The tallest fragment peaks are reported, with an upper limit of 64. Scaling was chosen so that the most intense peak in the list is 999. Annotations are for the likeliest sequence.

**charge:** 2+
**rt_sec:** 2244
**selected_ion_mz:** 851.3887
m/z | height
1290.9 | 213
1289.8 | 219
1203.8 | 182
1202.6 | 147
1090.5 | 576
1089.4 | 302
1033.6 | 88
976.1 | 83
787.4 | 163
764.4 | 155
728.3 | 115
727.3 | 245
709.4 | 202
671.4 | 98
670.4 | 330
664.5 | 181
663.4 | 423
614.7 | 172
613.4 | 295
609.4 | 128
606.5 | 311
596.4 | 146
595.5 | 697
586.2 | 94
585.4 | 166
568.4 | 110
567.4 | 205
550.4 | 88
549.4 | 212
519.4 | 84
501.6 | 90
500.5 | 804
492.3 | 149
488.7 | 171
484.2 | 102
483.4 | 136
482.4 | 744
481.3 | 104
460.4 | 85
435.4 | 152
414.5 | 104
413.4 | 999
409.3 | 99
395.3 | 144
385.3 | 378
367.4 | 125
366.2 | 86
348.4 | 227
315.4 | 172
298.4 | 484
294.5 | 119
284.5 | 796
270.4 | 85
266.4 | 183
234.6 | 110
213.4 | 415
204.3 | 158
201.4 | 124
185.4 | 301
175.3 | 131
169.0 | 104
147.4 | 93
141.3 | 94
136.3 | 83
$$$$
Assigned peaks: {"147.4": "y1", "348.4": "y4", "435.4": "y5", "492.3": "y6", "549.4": "y7", "606.5": "y8", "663.4": "y9", "764.4": "y10", "488.7": "y13^2", "1089.4": "y15", "1202.6": "y16", "1289.8": "y17", "213.4": "b2", "284.5": "b3", "413.4": "b4", "500.5": "b5", "613.4": "b6", "670.4": "b7", "727.3": "b8", "266.4": "b3-18", "395.3": "b4-18", "482.4": "b5-18", "595.5": "b6-18", "709.4": "b8-18", "185.4": "a2", "385.3": "a4", "585.4": "a6", "414.5": "b4+i", "483.4": "b5-18+i", "501.6": "b5+i", "550.4": "y7+i", "596.4": "b6-18+i", "664.5": "y9+i", "671.4": "b7+i", "728.3": "b8+i", "1290.9": "y17+i"}
Peptide call: DPAESIGGPGGTGGGGSGGSK (0.99)
Explained intensity: 72%
Backbone bonds with an ion: 15 of 20
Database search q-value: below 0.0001
Precursor neutral mass: 1700.763 Da
Order taken from the database: D1-P2, P9-G11, G18-S20

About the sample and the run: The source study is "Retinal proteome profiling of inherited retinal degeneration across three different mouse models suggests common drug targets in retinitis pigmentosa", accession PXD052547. Organism(s): Mus musculus. Cleaved with trypsin. Instrument and fragmentation method: Orbitrap Fusion Lumos, HCD. Expect fragment mass errors of up to 0.5 m/z.